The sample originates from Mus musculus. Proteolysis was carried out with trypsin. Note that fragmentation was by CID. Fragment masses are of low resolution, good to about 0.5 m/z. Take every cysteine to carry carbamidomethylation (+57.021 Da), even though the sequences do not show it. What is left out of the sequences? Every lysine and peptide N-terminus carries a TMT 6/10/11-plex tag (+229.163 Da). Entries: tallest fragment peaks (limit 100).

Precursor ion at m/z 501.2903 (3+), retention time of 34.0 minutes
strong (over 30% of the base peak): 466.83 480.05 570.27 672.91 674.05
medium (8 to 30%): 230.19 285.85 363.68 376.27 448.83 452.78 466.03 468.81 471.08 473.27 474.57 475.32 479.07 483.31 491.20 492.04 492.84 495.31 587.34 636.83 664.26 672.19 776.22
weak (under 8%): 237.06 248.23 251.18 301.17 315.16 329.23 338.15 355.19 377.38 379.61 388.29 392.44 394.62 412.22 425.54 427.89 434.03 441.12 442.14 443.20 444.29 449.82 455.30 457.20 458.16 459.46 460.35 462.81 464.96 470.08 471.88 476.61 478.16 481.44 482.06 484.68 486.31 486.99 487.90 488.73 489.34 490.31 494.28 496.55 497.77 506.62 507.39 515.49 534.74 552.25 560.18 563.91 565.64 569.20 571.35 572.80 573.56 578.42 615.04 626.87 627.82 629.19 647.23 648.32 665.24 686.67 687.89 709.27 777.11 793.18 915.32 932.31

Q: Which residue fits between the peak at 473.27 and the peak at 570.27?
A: Peak-to-peak difference 97.00; matches proline (P), residue mass 97.05.

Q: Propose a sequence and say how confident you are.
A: VCASERPPK 0.99

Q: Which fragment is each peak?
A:
376.27 → y1
473.27 → y2
570.27 → y3
363.68 → y4++
507.39 → y7++
587.34 → y8++
329.23 → b1
489.34 → b2
560.18 → b3
647.23 → b4
776.22 → b5
466.83 → b6++
563.91 → b8++
301.17 → a1
285.85 → y3++ or y5+++
495.31 → prec-H2O+++
377.38 → y1 isotope
571.35 → y3 isotope
648.32 → b4 isotope
777.11 → b5 isotope

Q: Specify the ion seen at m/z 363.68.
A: Ion y4++ is the peak at m/z 363.68: the last 4 residues (RPPK), charge 2+.

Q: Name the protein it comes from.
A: Ubiquitin carboxyl-terminal hydrolase 13 (Usp13, Q5BKP2), residues 837 to 845.

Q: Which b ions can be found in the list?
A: b1, b2, b3, b4, b5, b6 and b8.